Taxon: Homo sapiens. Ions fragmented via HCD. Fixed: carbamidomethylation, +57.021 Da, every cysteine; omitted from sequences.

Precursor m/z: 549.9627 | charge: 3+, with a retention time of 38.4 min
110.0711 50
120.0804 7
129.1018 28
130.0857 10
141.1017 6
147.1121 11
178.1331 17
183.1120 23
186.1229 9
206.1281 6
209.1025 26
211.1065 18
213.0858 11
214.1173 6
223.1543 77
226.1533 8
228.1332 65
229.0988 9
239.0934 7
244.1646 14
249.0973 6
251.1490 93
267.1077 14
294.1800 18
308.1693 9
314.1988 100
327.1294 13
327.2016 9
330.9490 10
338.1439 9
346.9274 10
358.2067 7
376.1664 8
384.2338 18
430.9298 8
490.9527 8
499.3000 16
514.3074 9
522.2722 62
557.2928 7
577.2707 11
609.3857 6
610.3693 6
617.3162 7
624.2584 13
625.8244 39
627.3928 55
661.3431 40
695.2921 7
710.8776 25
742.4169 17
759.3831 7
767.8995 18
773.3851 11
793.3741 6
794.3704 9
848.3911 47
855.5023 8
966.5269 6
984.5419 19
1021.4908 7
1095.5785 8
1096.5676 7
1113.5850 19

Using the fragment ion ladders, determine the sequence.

Taking the precursor at m/z 549.9627 with its charge of 3+, we get a neutral mass of 1646.866 Da.

Reading from the C-terminal end, the y series starts at water plus a proton (19.018):
y1 147.1121: +128.0943 = K
y2 244.1646: +97.0525 = P
y3 358.2067: +114.0421 = N
y4 514.3074: +156.1007 = R
y5 627.3928: +113.0854 = L/I
y6 742.4169: +115.0241 = D
y7 855.5023: +113.0854 = L/I
y8 984.5419: +129.0396 = E
y9 1113.5850: +129.0431 = E
End of the y ladder to MH+: 534.29 = unidentified residues

b ions in order from the N-terminus, measured from a proton (1.007):
b2 228.1332: +227.1259 = tentatively A + R, or L/I + N, or Q + V, order unknown
b3 327.2016: +99.0684 = V
b ion 793.3741: +466.1725 = unidentified residues
b ion 1021.4908: +228.1167 = tentatively D + L/I, or E + V, order unknown

Joining the ladders at b 327.2016 and y 1113.5850: 208.09 = tentatively A + H, order unknown

These steps get as far as [227.1259 Da]V[208.09 Da]EELDLRNPK, leaving the gaps open. L is written for L/I.

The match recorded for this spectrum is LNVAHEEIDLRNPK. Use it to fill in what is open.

227.1259: LN, 227.127 by calculation
208.09: AH, 208.096 by calculation
Whole peptide: calculated 1646.874 Da, measured 1646.866.

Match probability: 99%
Labelled peaks: 110.0711 imm. H | 129.1018 y1-H2O | 130.0857 y1-NH3 | 147.1121 y1 | 186.1229 internal NV-CO | 209.1025 internal AH | 211.1065 b2-NH3 | 214.1173 internal NV | 226.1533 y2-H2O | 228.1332 b2 | 244.1646 y2 | 249.0973 internal HE-H2O | 267.1077 internal HE | 308.1693 internal VAH | 314.1988 y5++ | 327.2016 b3 | 338.1439 internal AHE | 358.2067 y3 | 384.2338 internal LRN | 514.3074 y4 | 557.2928 y9++ | 610.3693 y5-NH3 | 617.3162 y10-NH3++ | 625.8244 y10++ | 627.3928 y5 | 661.3431 y11++ | 710.8776 y12++ | 742.4169 y6 | 759.3831 y13-NH3++ | 767.8995 y13++ | 793.3741 b7 | 855.5023 y7 | 966.5269 y8-H2O | 984.5419 y8 | 1021.4908 b9 | 1095.5785 y9-H2O | 1096.5676 y9-NH3 | 1113.5850 y9